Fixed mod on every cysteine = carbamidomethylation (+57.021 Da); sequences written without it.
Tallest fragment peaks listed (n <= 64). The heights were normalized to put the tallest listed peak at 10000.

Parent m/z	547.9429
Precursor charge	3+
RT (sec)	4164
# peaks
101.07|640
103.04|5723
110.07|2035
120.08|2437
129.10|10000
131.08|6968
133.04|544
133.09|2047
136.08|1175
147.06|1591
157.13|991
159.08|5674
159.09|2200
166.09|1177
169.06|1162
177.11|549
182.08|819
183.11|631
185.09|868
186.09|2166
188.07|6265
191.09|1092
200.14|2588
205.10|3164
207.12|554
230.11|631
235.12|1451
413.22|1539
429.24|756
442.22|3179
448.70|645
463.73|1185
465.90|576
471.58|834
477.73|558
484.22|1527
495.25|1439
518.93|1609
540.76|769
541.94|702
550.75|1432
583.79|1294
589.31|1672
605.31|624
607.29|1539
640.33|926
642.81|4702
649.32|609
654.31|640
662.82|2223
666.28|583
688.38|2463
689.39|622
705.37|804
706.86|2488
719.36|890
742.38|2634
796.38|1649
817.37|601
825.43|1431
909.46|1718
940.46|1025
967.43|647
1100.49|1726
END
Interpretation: SAAKAICDHVRDIW
Probability correct: 0.99
Not ruled out: -
Modifications: only the fixed ones
Chemical formula: C71H112N22O21S
Calculated mass: 1640.8093 Da
Mass error: -1.5 ppm
Explained intensity: 49%
Bond coverage: 13 of 13
From protein: Malate dehydrogenase, cytoplasmic (MDH1, P40925)
Residues: 245-258
Taxon: Homo sapiens
Precursor neutral mass: 1640.807 Da
Cleavage: one end was not made by the enzyme
Residues the ladder does not order: none
Assigned peaks:
205.10	y1
589.31	y4
688.38	y5
825.43	y6
413.22	y6++
940.46	y7
1100.49	y8
550.75	y8++
607.29	y9++
642.81	y10++
706.86	y11++
471.58	y11+++
742.38	y12++
495.25	y12+++
518.93	y13+++
159.08	b2
230.11	b3
429.24	b5
477.73	b9++
605.31	b11++
662.82	b12++
719.36	b13++
654.31	b12-NH3++
131.08	a2
541.94	precursor-H2O+++
200.14	AK internal
110.07	immonium H
133.04	immonium C(cam)
159.09	immonium W

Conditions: Sample: Homo sapiens. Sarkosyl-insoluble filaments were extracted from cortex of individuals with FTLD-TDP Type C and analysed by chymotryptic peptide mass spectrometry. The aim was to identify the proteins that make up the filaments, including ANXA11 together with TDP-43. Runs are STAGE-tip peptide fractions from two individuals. Experimental condition: material: prefrontal cortex, sarkosyl-insoluble filament extract; clinical group: FTLD-TDP type C; extract: sarkosyl-insoluble, chymotrypsin digest; fraction: 1. Cleaved with chymotrypsin. The mass spectrometer used was Q Exactive Plus, with HCD as the fragmentation method.